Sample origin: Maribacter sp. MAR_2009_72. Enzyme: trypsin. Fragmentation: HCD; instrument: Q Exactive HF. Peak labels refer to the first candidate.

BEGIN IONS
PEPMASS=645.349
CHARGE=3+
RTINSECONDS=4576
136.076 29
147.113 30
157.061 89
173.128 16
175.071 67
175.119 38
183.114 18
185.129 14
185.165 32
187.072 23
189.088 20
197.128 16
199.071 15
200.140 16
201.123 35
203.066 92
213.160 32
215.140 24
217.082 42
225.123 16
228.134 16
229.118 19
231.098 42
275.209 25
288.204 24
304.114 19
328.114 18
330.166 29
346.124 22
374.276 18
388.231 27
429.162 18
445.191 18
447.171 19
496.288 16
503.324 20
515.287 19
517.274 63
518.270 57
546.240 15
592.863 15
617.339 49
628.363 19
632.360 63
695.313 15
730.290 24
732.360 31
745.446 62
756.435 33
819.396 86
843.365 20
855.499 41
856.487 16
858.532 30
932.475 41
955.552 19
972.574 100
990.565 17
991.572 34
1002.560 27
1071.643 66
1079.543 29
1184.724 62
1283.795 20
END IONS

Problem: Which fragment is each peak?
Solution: 175.119: y1, 518.270: y4, 617.339: y5, 732.360: y6, 819.396: y7, 932.475: y8, 1079.543: y9, 515.287: b5, 628.363: b6, 756.435: b7, 855.499: b8, 1002.560: b9

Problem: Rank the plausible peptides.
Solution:
1. KSEGLIQVFLSDVTNQR | high, 99%

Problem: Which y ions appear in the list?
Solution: y1, y4, y5, y6, y7, y8 and y9.

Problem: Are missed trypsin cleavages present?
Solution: 1, after K1.